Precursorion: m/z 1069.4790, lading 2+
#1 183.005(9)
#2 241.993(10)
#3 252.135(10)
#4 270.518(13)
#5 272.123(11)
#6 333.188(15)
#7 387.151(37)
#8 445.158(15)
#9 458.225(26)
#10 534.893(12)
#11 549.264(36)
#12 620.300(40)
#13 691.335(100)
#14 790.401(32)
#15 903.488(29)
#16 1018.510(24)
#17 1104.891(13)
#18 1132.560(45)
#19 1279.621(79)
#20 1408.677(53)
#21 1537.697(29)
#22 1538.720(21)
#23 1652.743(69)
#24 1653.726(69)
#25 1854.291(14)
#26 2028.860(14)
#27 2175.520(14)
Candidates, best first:
1) GVDDVDEEFNDLVAASEASR (99%)
Molecular formula: C88H136N24O38 | Theoretical neutral mass: 2136.9447 Da | Precursor error: -0.6 ppm | Explained intensity: 73% | Bond coverage: 14 of 19 | Observed mass: 2136.943 Da | Order not fixed by the main ion series: G1-D3, S16-E17, A18-R20
Marked peaks: b3 at 272.123; y3 at 333.188; b4 at 387.151; internal DDVD at 445.158; y5 at 549.264; y6 at 620.300; y7 at 691.335; y8 at 790.401; y9 at 903.488; y10 at 1018.510; y11 at 1132.560; y12 at 1279.621; y13 at 1408.677; y14 at 1537.697; y15 at 1652.743

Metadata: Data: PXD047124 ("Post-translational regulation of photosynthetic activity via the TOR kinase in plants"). Material from Nicotiana benthamiana was analysed. Recorded for this sample: material: leaf; treatment: biotin labelling; extract: streptavidin enrichment of biotinylated proteins. For digestion, trypsin was used. Mass spectrometer: Q Exactive. Fragmentation method: HCD.